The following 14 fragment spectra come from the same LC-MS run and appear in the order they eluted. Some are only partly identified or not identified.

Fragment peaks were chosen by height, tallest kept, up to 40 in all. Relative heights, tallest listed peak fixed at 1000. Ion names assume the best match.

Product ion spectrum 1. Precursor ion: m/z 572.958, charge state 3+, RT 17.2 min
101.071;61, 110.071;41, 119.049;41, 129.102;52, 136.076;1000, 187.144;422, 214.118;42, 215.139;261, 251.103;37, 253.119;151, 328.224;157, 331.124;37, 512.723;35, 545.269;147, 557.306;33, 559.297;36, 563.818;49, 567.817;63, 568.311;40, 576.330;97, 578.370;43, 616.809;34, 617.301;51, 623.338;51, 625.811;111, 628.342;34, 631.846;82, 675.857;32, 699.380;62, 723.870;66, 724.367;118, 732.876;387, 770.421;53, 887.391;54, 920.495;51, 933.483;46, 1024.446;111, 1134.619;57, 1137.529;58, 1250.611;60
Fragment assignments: 253.119 is y2 +YA | 215.139 is b2 +TI | 328.224 is b3 +L | 578.370 is b5 +LH | 1134.619 is b10 | 567.817 is b10++ | 631.846 is b11++ +Q | 732.876 is b13++ +SD | 623.338 is b11-NH3++ | 723.870 is b13-H2O++ | 724.367 is b13-NH3++ | 187.144 is a2 | 331.124 is internal QSD | 101.071 is immonium Q | 110.071 is immonium H | 136.076 is immonium Y
Plausible peptides:
* TILLHKENNAQSDYA [high, 85%]
Theoretical neutral mass: 1715.8479 Da; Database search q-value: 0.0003; Residues whose order the peaks leave open: T1-I2, L4-H5, K6-A10, S12-D13, Y14-A15

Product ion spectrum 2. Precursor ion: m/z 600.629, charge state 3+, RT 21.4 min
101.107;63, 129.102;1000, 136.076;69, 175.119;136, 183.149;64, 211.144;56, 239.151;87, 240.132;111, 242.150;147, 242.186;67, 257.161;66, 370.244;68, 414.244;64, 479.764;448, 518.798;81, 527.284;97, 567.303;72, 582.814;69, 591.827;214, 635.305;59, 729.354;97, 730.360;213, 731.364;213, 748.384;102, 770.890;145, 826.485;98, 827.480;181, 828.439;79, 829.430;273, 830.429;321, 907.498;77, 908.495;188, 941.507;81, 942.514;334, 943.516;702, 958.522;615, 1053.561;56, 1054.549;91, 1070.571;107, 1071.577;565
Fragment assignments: 770.890 is y14++ | 129.102 is y1-H2O | 943.516 is y8-H2O | 101.107 is immonium K | 136.076 is immonium Y
Plausible peptides:
* AGMGYCGAKDIESLKEK [low, 60%]

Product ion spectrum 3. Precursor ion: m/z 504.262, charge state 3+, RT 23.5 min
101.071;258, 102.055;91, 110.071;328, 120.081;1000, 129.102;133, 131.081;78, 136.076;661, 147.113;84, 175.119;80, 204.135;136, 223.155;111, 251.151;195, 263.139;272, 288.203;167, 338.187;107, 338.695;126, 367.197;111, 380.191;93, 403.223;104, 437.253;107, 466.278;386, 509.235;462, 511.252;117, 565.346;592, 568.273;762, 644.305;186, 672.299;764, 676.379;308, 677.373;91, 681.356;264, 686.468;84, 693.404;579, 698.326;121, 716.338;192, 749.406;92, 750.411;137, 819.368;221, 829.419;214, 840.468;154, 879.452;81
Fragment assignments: 147.113 is y1 +K | 204.135 is y2 +G | 367.197 is y3 +Y | 511.252 is y5 +GS | 568.273 is y6 +G | 681.356 is y7 +I | 716.338 is b7 | 829.419 is b8 +I | 129.102 is y1-H2O | 698.326 is b7-H2O | 131.081 is a2 | 110.071 is immonium H | 136.076 is immonium Y
Plausible peptides:
* GTYGHSLIIGGSYGK picked at isotope +1 [very high, 99%]
Theoretical neutral mass: 1508.7623 Da; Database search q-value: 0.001; Residues whose order the peaks leave open: G1-L7, G11-S12

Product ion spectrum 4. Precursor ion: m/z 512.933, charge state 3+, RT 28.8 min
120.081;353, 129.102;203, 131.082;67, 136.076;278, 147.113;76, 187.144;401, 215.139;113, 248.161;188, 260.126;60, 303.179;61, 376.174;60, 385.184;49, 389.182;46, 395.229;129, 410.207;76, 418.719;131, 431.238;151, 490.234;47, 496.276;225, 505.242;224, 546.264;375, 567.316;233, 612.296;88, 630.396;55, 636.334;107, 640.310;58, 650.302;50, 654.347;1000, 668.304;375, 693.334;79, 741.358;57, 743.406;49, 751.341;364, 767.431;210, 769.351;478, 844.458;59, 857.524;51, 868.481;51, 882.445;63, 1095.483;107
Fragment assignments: 147.113 is y1 +K | 248.161 is y2 +T | 395.229 is y3 +F | 496.276 is y4 +T | 567.316 is y5 +A | 654.347 is y6 +S | 767.431 is y7 +I | 868.481 is y8 +T | 505.242 is b5 | 668.304 is b6 +Y | 769.351 is b7 +T | 385.184 is b7++ | 882.445 is b8 +I | 129.102 is y1-H2O | 636.334 is y6-H2O | 650.302 is b6-H2O | 751.341 is b7-H2O | 376.174 is b7-H2O++ | 640.310 is a6 | 741.358 is a7 | 187.144 is internal TI-CO | 215.139 is internal TI | 260.126 is internal SAT | 120.081 is immonium F | 136.076 is immonium Y
Plausible peptides:
* KGDFGYTISATFTK picked at isotope +1 [very high, 99%]
Theoretical neutral mass: 1534.7668 Da; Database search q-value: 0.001; Residues whose order the peaks leave open: K1-G5

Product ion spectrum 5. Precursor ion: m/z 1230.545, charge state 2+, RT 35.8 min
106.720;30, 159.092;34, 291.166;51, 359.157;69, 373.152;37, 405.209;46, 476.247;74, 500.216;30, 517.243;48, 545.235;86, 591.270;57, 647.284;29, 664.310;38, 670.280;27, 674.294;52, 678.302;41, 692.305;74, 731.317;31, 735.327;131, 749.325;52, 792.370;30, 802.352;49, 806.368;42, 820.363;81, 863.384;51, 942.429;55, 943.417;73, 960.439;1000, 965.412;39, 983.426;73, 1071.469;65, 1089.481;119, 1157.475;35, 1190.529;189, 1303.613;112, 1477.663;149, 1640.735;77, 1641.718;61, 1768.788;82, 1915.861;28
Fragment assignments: 291.166 is y3 +SGK | 405.209 is y4 +N | 476.247 is y5 +A | 591.270 is y6 +D | 678.302 is y7 +S | 735.327 is y8 +G | 806.368 is y9 +A | 863.384 is y10 +G | 960.439 is y11 +P | 1089.481 is y12 +E | 1190.529 is y13 +T | 1303.613 is y14 +L | 1477.663 is y15 +C[+71.0371] | 1640.735 is y16 +Y | 1768.788 is y18 +GA | 1915.861 is y19 +F | 359.157 is b4 | 545.235 is b5 +W | 692.305 is b6 +F | 749.325 is b7 +G | 820.363 is b8 +A | 983.426 is b9 +Y | 1157.475 is b10 +C[+71.0371] | 942.429 is y11-H2O | 943.417 is y11-NH3 | 1071.469 is y12-H2O | 674.294 is b6-H2O | 731.317 is b7-H2O | 802.352 is b8-H2O | 965.412 is b9-H2O | 517.243 is a5 | 664.310 is a6 | 792.370 is a8 | 373.152 is internal GEW | 159.092 is immonium W
Plausible peptides:
* ATGEWFGAYC[+71.0371]LTEPGAGSDANSGK [high, 90%]

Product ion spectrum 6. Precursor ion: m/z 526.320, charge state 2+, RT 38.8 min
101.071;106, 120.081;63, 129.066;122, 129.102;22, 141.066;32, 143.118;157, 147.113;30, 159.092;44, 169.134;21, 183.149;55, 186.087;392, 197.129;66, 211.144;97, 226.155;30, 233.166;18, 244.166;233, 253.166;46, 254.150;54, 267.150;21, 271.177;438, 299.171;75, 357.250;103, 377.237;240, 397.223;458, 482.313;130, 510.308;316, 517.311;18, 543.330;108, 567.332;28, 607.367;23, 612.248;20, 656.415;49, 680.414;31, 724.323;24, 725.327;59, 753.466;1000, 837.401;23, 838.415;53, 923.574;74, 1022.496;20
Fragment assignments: 147.113 is y1 +K | 244.166 is y2 +P | 357.250 is y3 +L | 543.330 is y4 +W | 656.415 is y5 +L | 753.466 is y6 +P | 377.237 is y6++ | 923.574 is y8 +GL | 129.066 is b2 +GA | 186.087 is b3 +G | 299.171 is b4 +L | 129.102 is y1-H2O | 226.155 is y2-H2O | 101.071 is a2 | 271.177 is a4 | 517.311 is prec-H2O++ | 183.149 is internal LP-CO | 211.144 is internal LP | 397.223 is internal PLW | 510.308 is internal LPLW | 159.092 is immonium W
Plausible peptides:
* GAGLPLWLPK [very high, 99%]
Theoretical neutral mass: 1050.6226 Da; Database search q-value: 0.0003; Residues whose order the peaks leave open: G1-A2

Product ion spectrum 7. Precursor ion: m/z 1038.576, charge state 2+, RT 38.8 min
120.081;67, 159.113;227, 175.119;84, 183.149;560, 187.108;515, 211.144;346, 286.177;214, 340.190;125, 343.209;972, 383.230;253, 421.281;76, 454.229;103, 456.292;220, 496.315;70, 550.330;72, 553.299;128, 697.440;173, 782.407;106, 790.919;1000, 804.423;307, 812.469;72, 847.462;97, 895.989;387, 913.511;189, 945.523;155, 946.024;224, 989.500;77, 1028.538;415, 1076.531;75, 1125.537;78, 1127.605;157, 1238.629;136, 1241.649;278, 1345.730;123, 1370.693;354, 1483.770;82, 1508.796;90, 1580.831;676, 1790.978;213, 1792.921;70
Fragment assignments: 175.119 is y1 +R | 343.209 is y3 +PA | 456.292 is y4 +I | 697.440 is y6 +QI | 812.469 is y7 +D | 913.511 is y8 +T | 1028.538 is y9 +D | 1127.605 is y10 +V | 1241.649 is y11 +N | 1370.693 is y12 +E | 1483.770 is y13 +I | 1580.831 is y14 +P | 790.919 is y14++ | 847.462 is y15++ +L | 1790.978 is y16 +P | 895.989 is y16++ | 945.523 is y17++ +V | 187.108 is b2 +SV | 286.177 is b3 +V | 383.230 is b4 +P | 496.315 is b5 +L | 782.407 is y14-NH3++ | 159.113 is a2 | 183.149 is internal PL-CO | 211.144 is internal PL | 340.190 is internal PIE | 421.281 is internal PLPI | 454.229 is internal PIEN | 553.299 is internal PIENV | 946.024 is y17++ iso1
Plausible peptides:
* SVVPLPIENVDTDQIIPAR [very high, 99%]
Theoretical neutral mass: 2075.1263 Da; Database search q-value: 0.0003; Residues whose order the peaks leave open: S1-V2, Q14-I15, P17-A18

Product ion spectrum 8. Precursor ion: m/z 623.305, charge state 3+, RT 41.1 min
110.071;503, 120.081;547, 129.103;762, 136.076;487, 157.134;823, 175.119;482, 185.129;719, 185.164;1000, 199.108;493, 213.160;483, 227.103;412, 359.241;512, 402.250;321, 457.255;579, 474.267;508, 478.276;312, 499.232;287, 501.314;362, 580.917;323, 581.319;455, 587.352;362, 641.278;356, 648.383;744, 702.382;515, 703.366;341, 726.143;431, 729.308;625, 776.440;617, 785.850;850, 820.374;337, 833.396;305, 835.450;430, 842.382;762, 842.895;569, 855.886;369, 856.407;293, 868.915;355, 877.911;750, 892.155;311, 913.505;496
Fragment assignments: 175.119 is y1 +R | 359.241 is y3 +AL | 474.267 is y4 +D | 587.352 is y5 +I | 702.382 is y6 +D | 729.308 is y13++ | 785.850 is y14++ +L | 877.911 is y16++ +AI | 185.129 is b2 +LA | 157.134 is a2
Plausible peptides:
* LAILDETDSGLDIDALR with a calcium ion in place of two protons (+37.947 Da); the site is not settled [high, 90%]

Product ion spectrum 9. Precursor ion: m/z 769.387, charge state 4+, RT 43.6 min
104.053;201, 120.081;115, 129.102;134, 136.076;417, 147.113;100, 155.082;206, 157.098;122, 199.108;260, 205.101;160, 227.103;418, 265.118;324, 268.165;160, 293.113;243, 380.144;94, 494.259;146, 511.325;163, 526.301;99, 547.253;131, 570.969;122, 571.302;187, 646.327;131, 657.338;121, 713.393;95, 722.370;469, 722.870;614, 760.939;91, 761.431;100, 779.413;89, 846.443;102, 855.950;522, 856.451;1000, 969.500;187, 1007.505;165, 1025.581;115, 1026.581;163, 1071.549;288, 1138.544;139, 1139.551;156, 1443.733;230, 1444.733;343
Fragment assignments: 147.113 is y1 +K | 526.301 is y4 +HEL | 657.338 is y5 +M | 1443.733 is y12 | 722.370 is y12++ | 855.950 is y15++ +PGL | 570.969 is y15+++ | 646.327 is y17+++ +PE | 293.113 is b2 +YE | 380.144 is b3 +S | 1007.505 is b9 | 1138.544 is b10 +M | 129.102 is y1-H2O | 265.118 is a2 | 268.165 is internal PGL | 494.259 is internal PEPGL | 104.053 is immonium M | 120.081 is immonium F | 136.076 is immonium Y | 571.302 is y15+++ iso1 | 722.870 is y12++ iso1 | 856.451 is y15++ iso1 | 1139.551 is b10 iso1 | 1444.733 is y12 iso1
Plausible peptides:
* YESIVKGETMPEPGLPESFNVLMHELK [high, 90%]
Theoretical neutral mass: 3073.5140 Da; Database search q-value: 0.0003; Residues whose order the peaks leave open: Y1-E2, I4-T9, P11-E12, P13-L15, P16-L22, H24-L26

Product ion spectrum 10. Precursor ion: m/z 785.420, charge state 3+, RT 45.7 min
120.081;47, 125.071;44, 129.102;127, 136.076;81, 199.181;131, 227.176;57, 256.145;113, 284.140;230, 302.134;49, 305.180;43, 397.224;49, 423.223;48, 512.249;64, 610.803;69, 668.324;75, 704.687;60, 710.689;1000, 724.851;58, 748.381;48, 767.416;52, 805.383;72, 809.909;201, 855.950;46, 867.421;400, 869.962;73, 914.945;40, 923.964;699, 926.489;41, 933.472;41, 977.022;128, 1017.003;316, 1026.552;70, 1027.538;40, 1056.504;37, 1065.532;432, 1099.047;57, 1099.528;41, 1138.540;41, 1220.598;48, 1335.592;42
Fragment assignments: 423.223 is y3 +FEK | 869.962 is y14++ | 926.489 is y15++ +I | 977.022 is y16++ +T | 1026.552 is y17++ +V | 302.134 is b3 +DSV | 129.102 is y1-H2O | 120.081 is immonium F | 136.076 is immonium Y
Plausible peptides:
* DSVVTIYEDRLIANDLIFEK picked at isotope +1 [high, 90%]
Theoretical neutral mass: 2352.2213 Da; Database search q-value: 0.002; Residues whose order the peaks leave open: D1-V3, Y7-I17, F18-K20

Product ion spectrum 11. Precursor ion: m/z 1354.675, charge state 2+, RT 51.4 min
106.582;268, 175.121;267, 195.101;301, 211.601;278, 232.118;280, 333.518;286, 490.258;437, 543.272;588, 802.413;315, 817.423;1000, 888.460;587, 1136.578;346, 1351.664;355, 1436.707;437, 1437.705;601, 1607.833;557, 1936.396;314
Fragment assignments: 175.121 is y1 +R | 490.258 is y4 +DIS | 817.423 is y7 +PMV | 888.460 is y8 +A | 1136.578 is y10 +TF | 1436.707 is y12 +NW | 543.272 is b6 | 1437.705 is y12 iso1
Plausible peptides:
* SAEIAALESSAAGINWTFAPMVDISR picked at isotope +1 [high, 85%]
Theoretical neutral mass: 2706.3323 Da; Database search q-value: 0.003; Residues whose order the peaks leave open: S1-A6, L7-I14, N15-W16, T17-F18, P20-V22, D23-S25

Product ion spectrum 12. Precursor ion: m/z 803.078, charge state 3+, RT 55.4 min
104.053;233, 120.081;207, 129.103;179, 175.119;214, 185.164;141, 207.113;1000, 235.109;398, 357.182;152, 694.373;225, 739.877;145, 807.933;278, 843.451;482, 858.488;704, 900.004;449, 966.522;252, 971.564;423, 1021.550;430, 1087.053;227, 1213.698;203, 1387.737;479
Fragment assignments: 175.119 is y1 +R | 858.488 is y8 | 971.564 is y9 +I | 1213.698 is y11 +EI | 1387.737 is y12 +C[+71.0371] | 694.373 is y12++ | 807.933 is y14++ +NI | 843.451 is y15++ +A | 900.004 is y16++ +I | 1021.550 is y18++ +NE | 1087.053 is y19++ +M | 235.109 is b2 +SF | 207.113 is a2 | 104.053 is immonium M | 120.081 is immonium F
Plausible peptides:
* SFMNEIANIC[+71.0371]EIIGADVNKVR [high, 90%]

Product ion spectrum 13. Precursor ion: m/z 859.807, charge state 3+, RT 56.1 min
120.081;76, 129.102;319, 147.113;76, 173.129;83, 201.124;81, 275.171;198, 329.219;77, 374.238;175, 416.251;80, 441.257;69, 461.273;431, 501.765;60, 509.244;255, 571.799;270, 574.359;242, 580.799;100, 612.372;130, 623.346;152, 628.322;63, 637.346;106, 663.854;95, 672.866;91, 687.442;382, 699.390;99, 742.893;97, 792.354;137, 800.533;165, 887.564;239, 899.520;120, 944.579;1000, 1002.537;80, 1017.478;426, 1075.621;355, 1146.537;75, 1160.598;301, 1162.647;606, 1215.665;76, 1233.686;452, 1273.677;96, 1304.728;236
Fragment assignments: 147.113 is y1 +K | 275.171 is y3 +GA | 374.238 is y4 +V | 461.273 is y5 +S | 574.359 is y6 +L | 687.442 is y7 +L | 800.533 is y8 +I | 887.564 is y9 +S | 944.579 is y10 +G | 1075.621 is y11 +M | 1162.647 is y12 +S | 1233.686 is y13 +A | 1304.728 is y14 +A | 201.124 is b2 +SL | 329.219 is b3 +K | 416.251 is b4 +S | 612.372 is b6 +PV | 899.520 is b9 +STV | 1002.537 is b10 +C | 501.765 is b10++ | 1160.598 is b12 +TG | 580.799 is b12++ | 1273.677 is b13 +L | 637.346 is b13++ | 672.866 is b14++ +A | 129.102 is y1-H2O | 1215.665 is y13-H2O | 441.257 is b9-H2O++ | 571.799 is b12-H2O++ | 663.854 is b14-H2O++ | 742.893 is b16-H2O++ | 173.129 is a2
Plausible peptides:
* SLKSPVSTVCTGLAASMGSILLSVGAK [high, 90%]

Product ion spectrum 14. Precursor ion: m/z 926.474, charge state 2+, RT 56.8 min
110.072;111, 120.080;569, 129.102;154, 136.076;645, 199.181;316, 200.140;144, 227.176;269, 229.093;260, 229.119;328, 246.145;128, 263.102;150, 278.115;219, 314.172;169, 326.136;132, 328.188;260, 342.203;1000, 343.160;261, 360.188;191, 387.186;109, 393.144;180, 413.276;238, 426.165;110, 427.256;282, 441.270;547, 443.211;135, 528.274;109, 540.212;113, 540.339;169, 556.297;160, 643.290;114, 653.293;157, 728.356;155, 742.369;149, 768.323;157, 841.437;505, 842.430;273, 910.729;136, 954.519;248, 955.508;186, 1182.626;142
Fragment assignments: 246.145 is y2 +NL | 360.188 is y3 +N | 227.176 is b2 +II | 342.203 is b3 +D | 441.270 is b4 +V | 540.339 is b5 +V | 841.437 is b8 +EGD | 954.519 is b9 +I | 1182.626 is b11 +ID | 229.119 is y2-NH3 | 343.160 is y3-NH3 | 653.293 is y5-NH3 | 768.323 is y6-NH3 | 199.181 is a2 | 413.276 is a4 | 229.093 is internal NN | 263.102 is internal DF | 278.115 is internal YN | 314.172 is internal DVV | 328.188 is internal IDV | 426.165 is internal DFY | 427.256 is internal IDVV | 443.211 is internal DVVE | 540.212 is internal DFYN | 120.080 is immonium F | 136.076 is immonium Y
Plausible peptides:
* IIDVVEGDIIDFYNNL [very high, 99%]
Theoretical neutral mass: 1850.9302 Da; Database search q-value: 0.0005; Residues whose order the peaks leave open: E6-D8, I10-D11, F12-Y13, N15-L16

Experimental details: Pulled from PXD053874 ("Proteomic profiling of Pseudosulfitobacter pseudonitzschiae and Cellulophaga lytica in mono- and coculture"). The study covers Cellulophaga lytica and Pseudosulfitobacter pseudonitzschiae. Recorded for this sample: material: cells from agar colonies; medium: RMAR agar (1.2% agar). The digest was prepared with trypsin. Note that the data were acquired on Orbitrap Exploris 480 with HCD fragmentation.